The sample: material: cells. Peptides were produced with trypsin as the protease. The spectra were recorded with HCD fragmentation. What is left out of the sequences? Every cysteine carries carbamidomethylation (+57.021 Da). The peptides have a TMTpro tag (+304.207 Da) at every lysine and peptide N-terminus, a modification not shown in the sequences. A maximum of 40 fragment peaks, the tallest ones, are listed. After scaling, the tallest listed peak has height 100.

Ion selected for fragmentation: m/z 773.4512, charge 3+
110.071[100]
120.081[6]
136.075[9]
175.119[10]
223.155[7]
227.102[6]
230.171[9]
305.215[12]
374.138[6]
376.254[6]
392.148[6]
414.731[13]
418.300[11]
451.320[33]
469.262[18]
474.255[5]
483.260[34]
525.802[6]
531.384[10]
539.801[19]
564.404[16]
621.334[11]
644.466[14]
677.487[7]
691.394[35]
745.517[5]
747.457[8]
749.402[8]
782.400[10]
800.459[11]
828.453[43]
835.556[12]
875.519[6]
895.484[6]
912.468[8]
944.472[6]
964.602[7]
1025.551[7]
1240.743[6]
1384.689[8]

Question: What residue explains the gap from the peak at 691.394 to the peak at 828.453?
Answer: The interval measures 137.059 and matches histidine (H), residue mass 137.059.

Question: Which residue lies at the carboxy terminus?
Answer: That is lysine (K).

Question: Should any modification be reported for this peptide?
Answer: Modifications to report: none.

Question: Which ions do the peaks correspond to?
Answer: 451.320 [y1], 564.404 [y2], 677.487 [y3], 835.556 [y5], 964.602 [y6], 1240.743 [y8], 376.254 [b1], 691.394 [b4], 828.453 [b5], 414.731 [b5^2], 483.260 [b6^2], 539.801 [b7^2], 621.334 [b8^2], 474.255 [b6-18^2], 800.459 [a5], 110.071 [imm H], 136.075 [imm Y], 305.215 [cleaved tag]

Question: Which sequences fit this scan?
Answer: ALSDHHIYLEGTLLK
Confidence: 99%
Competing matches: none

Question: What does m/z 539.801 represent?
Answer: The peak at m/z 539.801 comes from b7^2, that is, the first 7 residues (ALSDHHI), charge 2+.

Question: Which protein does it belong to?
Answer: Fructose-bisphosphate aldolase A (ALDOA, P04075), residues 216 to 230.